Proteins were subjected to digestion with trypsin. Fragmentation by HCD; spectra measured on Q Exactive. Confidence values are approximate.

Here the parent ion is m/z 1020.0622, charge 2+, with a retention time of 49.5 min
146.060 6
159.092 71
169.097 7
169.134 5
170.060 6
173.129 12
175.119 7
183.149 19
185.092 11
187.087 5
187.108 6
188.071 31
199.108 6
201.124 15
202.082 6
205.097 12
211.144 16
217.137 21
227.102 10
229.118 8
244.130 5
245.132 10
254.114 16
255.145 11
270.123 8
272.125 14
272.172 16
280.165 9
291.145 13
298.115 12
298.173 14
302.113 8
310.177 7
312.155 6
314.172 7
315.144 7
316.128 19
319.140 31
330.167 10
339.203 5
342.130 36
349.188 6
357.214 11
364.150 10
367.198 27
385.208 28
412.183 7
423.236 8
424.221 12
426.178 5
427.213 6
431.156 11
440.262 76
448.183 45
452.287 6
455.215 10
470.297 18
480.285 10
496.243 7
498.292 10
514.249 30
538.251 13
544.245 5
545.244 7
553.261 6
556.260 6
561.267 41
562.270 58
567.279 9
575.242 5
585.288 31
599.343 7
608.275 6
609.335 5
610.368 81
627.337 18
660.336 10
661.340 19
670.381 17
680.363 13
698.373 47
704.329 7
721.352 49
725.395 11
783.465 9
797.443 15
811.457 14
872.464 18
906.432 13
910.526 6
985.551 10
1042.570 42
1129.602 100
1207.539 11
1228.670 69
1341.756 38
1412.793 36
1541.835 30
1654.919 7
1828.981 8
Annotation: 175.119 = y1; 272.172 = y2; 440.262 = y4; 610.368 = y6; 725.395 = y7; 872.464 = y8; 985.551 = y9; 1042.570 = y10; 1129.602 = y11; 1228.670 = y12; 1341.756 = y13; 1412.793 = y14; 1541.835 = y15; 1654.919 = y16; 1828.981 = y18; 211.144 = b2; 298.173 = b3; 385.208 = b4; 498.292 = b5; 627.337 = b6; 698.373 = b7; 811.457 = b8; 910.526 = b9; 255.145 = y2-NH3; 423.236 = y4-NH3; 280.165 = b3-H2O; 367.198 = b4-H2O; 480.285 = b5-H2O; 680.363 = b7-H2O; 183.149 = a2; 357.214 = a4; 470.297 = a5; 599.343 = a6; 670.381 = a7; 783.465 = a8; 169.097 = int(PA); 173.129 = int(SL-CO); 185.092 = int(PS); 187.108 = int(VS); 201.124 = int(SL); 244.130 = int(VSG); 254.114 = int(PSS-H2O); 272.125 = int(PSS); 312.155 = int(SLE-H2O); 314.172 = int(LEA); 330.167 = int(SLE); 339.203 = int(GIPA); 514.249 = int(PSSLE); 585.288 = int(PSSLEA)
Proposed sequence: LPSSLEALVSGLFDGIPAPR, 0.99
Molecular formula: C93H151N23O28
Backbone bonds with an ion: 16 of 19
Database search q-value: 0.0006
Neutral mass: 2038.110 Da
Order not fixed by the main ion series: L1-P2, G15-I16, P17-A18